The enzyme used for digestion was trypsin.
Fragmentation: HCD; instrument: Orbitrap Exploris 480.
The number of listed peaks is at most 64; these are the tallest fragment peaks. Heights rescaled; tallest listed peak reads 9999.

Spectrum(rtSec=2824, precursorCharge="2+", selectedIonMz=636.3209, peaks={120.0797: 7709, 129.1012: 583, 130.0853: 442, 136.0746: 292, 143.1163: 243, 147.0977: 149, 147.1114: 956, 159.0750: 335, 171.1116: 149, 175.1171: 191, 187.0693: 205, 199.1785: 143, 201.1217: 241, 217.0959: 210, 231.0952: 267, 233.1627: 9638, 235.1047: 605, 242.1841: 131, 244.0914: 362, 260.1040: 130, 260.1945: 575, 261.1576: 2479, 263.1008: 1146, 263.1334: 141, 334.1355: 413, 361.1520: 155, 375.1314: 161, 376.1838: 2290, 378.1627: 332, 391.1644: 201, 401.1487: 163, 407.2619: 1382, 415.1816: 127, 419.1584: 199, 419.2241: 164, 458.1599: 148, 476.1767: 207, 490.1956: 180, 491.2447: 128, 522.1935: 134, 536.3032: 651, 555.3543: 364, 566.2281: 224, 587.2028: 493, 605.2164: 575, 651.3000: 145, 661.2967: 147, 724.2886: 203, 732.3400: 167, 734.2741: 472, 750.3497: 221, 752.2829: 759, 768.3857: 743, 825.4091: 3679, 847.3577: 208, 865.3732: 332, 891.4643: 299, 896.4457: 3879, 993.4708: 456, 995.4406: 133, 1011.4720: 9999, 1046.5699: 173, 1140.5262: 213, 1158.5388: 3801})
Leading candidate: IFDAGMTEFLK, probability 0.99
PTMs: none
Molecular formula: C59H90N12O17S
Share of listed intensity explained: 88%
Cleavages seen: 9 of 10
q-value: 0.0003
Order not shown by the fragments: M6-T7
Fragment matches: y9 at 1011.4720 | a2 at 233.1627 | Imm-F at 120.0797 | y8 at 896.4457 | y10 at 1158.5388 | y7 at 825.4091 | b2 at 261.1576 | b3 at 376.1838 | y3 at 407.2619 | int. FD at 263.1008 | y1 at 147.1114 | y6 at 768.3857 | y4 at 536.3032 | int. FD-CO at 235.1047 | y1-H2O at 129.1012 | y2 at 260.1945 | y9-H2O at 993.4708 | y1-NH3 at 130.0853 | int. FDA at 334.1355 | int. DAG at 244.0914 | int. DA-CO at 159.0750 | b8 at 865.3732 | int. TEF at 378.1627 | int. TE at 231.0952 | y10-H2O at 1140.5262 | b8-H2O at 847.3577 | int. DA at 187.0693 | int. GMTE at 419.1584 | int. DAGM at 375.1314 | int. AGMT at 361.1520 | y2-H2O at 242.1841 | int. AGM at 260.1040 | int. TEFL at 491.2447